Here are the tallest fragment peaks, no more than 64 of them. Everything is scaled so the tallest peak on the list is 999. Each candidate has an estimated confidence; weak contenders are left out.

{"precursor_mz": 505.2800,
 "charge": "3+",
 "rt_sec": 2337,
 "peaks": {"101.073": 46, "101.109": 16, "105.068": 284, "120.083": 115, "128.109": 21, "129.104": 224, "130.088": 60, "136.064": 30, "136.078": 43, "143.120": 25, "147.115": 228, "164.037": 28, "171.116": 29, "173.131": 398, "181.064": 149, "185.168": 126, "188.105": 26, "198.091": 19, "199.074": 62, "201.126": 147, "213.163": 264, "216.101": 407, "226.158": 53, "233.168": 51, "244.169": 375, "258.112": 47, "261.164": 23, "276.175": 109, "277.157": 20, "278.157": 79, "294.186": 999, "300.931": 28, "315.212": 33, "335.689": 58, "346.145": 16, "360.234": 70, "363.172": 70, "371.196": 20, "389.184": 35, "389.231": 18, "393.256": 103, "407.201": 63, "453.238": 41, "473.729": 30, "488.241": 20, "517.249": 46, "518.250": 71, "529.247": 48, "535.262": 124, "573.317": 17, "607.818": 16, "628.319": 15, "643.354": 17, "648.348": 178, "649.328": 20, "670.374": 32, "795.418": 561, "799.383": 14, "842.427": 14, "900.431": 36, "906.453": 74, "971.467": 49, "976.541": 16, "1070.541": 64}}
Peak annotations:
147.115  y_1 +K
244.169  y_2 +P
607.818  y_11^2
201.126  b_2 +TV
130.088  y_1-NH3
648.348  y_12-H2O^2
173.131  a_2
136.078  imm Y
Proposed peptide: TVVATGNVHYLDPK [fairly high, 90%]
Monoisotopic mass: 1512.7936 Da
Measured neutral mass: 1512.818 Da
Order not shown by the fragments: T1-V2, A4-D12

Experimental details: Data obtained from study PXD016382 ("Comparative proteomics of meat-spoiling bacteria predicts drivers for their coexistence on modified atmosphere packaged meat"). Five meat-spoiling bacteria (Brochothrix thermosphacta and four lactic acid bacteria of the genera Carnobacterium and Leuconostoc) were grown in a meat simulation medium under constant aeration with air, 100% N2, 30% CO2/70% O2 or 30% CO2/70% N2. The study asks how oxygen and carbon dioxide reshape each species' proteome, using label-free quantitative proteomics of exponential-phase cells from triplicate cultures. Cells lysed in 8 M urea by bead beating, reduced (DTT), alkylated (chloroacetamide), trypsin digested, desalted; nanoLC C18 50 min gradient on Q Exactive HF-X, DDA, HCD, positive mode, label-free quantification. The sample: material: bacterial cells; medium: meat simulation medium; time: exponential growth phase. The enzyme used for digestion was trypsin. Recorded with HCD fragmentation (instrument: Q Exactive HF-X).